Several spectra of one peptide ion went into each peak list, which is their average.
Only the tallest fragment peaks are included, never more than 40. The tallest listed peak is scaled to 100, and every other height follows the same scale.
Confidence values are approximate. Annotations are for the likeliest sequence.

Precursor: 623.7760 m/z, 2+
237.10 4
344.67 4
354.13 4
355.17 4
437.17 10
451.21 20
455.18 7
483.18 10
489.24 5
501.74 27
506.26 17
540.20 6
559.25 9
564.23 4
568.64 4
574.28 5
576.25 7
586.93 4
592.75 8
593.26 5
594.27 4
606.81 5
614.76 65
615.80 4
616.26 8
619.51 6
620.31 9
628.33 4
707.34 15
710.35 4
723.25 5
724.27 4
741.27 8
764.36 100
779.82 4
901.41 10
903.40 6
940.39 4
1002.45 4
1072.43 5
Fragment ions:
y4+ 506.26
y5+ 620.31
y6+ 707.34
y7+ 764.36
y8+ 901.41
y8++ 451.21
y9+ 1002.45
y9++ 501.74
y10++ 559.25
b4+ 483.18
b5+ 540.20
b7+ 741.27
b9++ 455.18
b10+ 1072.43
y4-NH3+ 489.24
b7-H2O+ 723.25
precursor-H2O++ 614.76
internal-DTH 354.13
Proposed peptide: EDTHGSNPAYR (prob. 0.99)
PTMs: none; Molecular formula: C51H75N17O20; Calculated mass: 1245.5374 Da; Cleavages seen: 9 of 10

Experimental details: Organism of origin: Zea mays. Fragmented by CID.